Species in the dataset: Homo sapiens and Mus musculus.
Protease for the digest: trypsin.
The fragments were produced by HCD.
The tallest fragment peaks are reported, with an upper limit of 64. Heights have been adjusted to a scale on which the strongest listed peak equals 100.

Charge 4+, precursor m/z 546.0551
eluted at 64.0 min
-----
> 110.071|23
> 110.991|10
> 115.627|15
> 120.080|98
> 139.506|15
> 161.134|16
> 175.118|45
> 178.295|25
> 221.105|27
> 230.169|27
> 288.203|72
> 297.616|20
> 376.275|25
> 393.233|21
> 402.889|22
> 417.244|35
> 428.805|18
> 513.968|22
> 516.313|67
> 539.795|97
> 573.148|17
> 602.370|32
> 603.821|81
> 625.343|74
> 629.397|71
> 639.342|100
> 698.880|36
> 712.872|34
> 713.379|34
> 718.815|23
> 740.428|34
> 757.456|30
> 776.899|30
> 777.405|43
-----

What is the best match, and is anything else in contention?
  [TMT6plex]-HTLERPDQAFQIVELR, probability 99%

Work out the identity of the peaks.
{"175.118": "y1", "288.203": "y2", "417.244": "y3", "516.313": "y4", "629.397": "y5", "757.456": "y6", "539.795": "b7 2+", "603.821": "b8 2+", "402.889": "b8 3+", "639.342": "b9 2+", "712.872": "b10 2+", "776.899": "b11 2+", "740.428": "y6-NH3", "110.071": "H immonium", "120.080": "F immonium", "230.169": "whole tag", "713.379": "b10 2+ isotope", "777.405": "b11 2+ isotope"}

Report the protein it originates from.
SUN domain-containing protein 1 (Sun1, Q9D666, Mus musculus), residues 874 to 889.